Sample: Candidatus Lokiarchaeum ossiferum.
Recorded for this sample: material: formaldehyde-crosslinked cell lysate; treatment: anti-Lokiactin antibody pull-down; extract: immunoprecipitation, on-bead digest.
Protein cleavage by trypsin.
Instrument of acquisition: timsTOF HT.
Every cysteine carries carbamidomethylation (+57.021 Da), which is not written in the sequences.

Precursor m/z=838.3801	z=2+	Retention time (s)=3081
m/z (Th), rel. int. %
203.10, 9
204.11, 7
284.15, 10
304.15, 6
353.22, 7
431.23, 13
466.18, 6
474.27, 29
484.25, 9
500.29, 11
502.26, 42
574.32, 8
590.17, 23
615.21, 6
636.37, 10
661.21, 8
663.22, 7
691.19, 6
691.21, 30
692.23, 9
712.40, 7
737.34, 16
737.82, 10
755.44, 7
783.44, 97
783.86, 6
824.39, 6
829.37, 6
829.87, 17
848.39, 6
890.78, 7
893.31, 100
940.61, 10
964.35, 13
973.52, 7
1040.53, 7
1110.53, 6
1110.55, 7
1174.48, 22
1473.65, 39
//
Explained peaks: y3 at 304.15, int PSVF at 431.23, a5 at 474.27, b5-18 at 484.25, b5 at 502.26, int PCCGD at 590.17, int PCCGDT at 691.21, b7 at 712.40, a8 at 755.44, b8 at 783.44, parent-18^2 at 829.37, parent-17^2 at 829.87, y8 at 893.31, y9 at 964.35, b10 at 1040.53, y11 at 1174.48, b14 at 1473.65
Possible identities:
1) APSVFPLAPCCGDTPS, strong
Calculated mass: 1674.7382 Da; Error: +4.5 ppm; Backbone bonds with an ion: 6 of 15; Specificity: one end was not made by the enzyme